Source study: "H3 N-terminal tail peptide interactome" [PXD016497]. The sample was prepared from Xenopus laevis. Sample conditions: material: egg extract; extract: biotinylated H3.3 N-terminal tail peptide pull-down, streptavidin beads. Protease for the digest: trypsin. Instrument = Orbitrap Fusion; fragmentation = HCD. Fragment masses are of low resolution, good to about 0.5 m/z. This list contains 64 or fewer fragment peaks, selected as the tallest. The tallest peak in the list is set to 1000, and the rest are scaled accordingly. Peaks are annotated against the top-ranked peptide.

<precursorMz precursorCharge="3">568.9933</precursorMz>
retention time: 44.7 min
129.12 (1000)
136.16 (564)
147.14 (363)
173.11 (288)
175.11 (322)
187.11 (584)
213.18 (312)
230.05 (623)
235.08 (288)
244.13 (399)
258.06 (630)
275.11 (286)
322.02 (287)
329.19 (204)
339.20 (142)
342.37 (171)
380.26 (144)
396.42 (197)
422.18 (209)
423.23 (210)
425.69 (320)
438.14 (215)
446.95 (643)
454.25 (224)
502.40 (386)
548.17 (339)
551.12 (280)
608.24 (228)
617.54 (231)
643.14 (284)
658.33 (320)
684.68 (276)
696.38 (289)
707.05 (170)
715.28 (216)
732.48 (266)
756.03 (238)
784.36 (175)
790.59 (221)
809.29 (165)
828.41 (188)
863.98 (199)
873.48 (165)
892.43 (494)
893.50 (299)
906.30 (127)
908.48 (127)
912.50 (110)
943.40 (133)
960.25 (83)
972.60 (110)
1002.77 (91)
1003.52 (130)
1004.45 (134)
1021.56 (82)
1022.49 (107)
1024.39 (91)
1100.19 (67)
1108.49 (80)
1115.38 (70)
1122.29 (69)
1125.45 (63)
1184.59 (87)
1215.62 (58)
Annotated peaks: 175.11 is y1 +R | 244.13 is y4²⁺ +AIK | 892.43 is y8 | 446.95 is y8²⁺ | 1021.56 is y9 +E | 230.05 is b2 +TQ | 329.19 is b3 +V | 893.50 is y8 13C
Putative IDs:
- TQVELIEPPNPAIKR: 90%
Molecular formula: C76H129N21O23 | Calculated monoisotopic mass: 1703.9570 Da | Protein match: Glycogen [starch] synthase (gys1.L, A0A1L8FNJ7) | Residues: 75-89 | Species: Xenopus laevis | Neutral mass: 1703.958 Da | Order not shown by the fragments: T1-Q2, E4-I6, P8-P11, A12-K14